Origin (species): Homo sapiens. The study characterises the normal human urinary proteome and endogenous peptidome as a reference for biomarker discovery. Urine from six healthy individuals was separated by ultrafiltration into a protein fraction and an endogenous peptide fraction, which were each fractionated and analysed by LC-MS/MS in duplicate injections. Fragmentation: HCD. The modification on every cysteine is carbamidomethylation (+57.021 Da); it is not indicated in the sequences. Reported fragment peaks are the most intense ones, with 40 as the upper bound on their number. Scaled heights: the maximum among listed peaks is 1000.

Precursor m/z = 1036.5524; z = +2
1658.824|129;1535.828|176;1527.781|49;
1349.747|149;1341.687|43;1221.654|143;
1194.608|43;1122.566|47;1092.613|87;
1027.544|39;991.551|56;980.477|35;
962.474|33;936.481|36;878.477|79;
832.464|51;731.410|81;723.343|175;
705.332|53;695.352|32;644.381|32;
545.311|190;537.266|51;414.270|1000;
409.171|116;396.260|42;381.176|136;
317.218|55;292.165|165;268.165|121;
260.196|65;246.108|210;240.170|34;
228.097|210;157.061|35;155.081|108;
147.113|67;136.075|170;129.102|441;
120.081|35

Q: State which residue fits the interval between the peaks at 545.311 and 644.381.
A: gap=99.070; residue=valine (V); residue mass=99.068

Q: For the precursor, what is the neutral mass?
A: The value is 2071.090 Da, the product of (m/z − 1.00728) and 2.

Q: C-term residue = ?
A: K, lysine.

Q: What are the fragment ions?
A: y1 (147.113); y2 (260.196); y3 (317.218); y4 (414.270); y5 (545.311); y6 (644.381); y7 (731.410); y8 (878.477); y10 (1092.613); y11 (1221.654); y12 (1349.747); y13 (1535.828); y14^2 (832.464); b3 (246.108); b4 (409.171); b5 (537.266); b6 (723.343); b8 (980.477); b10 (1194.608); b11 (1341.687); b13 (1527.781); b14 (1658.824); y1-H2O (129.102); y4-H2O (396.260); b2-H2O (157.061); b3-H2O (228.097); b6-H2O (705.332); b8-H2O (962.474); a4 (381.176); a6 (695.352); precursor-H2O^2 (1027.544); internal PG (155.081); internal PGL (268.165); internal YK (292.165); Imm-F (120.081); Imm-Y (136.075)

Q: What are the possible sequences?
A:
* SSAYKWKETLFSVMPGLK (high)

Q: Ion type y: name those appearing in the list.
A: y1, y2, y3, y4, y5, y6, y7, y8, y10, y11, y12, y13 and y14.

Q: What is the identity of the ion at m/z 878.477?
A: The peak at m/z 878.477 is the ion y8, which here means the last 8 residues (FSVMPGLK), charge 1+.

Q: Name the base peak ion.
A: The peak at m/z 414.270 is y4: the last 4 residues (PGLK), charge 1+.

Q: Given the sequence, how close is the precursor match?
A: Theory gives m/z 1036.5479; the error is then +4.3 ppm.